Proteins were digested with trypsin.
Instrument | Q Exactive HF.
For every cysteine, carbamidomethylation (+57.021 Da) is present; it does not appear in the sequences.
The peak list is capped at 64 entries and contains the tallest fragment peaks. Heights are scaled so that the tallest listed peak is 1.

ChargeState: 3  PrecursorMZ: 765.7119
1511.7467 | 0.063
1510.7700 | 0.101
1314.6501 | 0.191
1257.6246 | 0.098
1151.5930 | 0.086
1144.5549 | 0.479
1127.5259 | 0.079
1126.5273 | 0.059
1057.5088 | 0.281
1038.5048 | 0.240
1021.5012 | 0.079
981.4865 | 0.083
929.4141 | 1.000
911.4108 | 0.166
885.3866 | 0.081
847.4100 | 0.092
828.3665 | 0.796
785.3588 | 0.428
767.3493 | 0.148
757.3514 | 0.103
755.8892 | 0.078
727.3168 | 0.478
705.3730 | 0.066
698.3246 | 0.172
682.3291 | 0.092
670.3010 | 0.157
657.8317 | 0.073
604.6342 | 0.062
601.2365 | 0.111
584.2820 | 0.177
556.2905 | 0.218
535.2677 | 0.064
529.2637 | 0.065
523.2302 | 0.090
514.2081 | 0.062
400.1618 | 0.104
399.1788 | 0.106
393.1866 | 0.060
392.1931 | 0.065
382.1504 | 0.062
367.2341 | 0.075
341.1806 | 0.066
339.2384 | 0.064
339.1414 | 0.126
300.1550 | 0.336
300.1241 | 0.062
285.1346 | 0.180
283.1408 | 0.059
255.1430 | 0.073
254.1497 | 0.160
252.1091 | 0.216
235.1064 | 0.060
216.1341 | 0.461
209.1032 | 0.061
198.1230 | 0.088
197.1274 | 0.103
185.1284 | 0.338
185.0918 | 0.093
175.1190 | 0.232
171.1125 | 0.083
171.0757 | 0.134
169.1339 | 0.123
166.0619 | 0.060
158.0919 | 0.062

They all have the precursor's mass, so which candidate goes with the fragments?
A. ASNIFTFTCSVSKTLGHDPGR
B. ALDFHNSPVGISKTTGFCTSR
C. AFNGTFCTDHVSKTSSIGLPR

Option B: ALDFHNSPVGISKTTGFCTSR. Compare the matched b and y ions: 1 for A, 23 for B and 1 for C.

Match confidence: 99%
Peak identities:
y8: 929.41
y7: 828.37
y10: 1144.55
y6: 727.32
SK internal: 216.13
b7: 785.36
b2: 185.13
b3: 300.16
y9: 1057.51
b10: 1038.50
y1: 175.12
a5: 556.29
HN internal: 252.11
y12: 1314.65
FH internal: 285.13
b5: 584.28
b6: 698.32
y8-H2O: 911.41
PVG internal: 254.15
y5: 670.30
b7-H2O: 767.35
HNS internal: 339.14
PV-CO internal: 169.13
FHN internal: 399.18
DFH internal: 400.16
PV internal: 197.13
y14: 1510.77
y11: 1257.62
SP internal: 185.09
y16-H2O(2+): 847.41
y4: 523.23
SK-H2O internal: 198.12
b11: 1151.59
GI internal: 171.11
b9: 981.49
y10-NH3: 1127.53
y14(2+): 755.89
PVGI internal: 367.23
y12(2+): 657.83
SPVG internal: 341.18
y9(2+): 529.26
y1-NH3: 158.09
DFHN internal: 514.21
b7(2+): 393.19
y10-H2O: 1126.53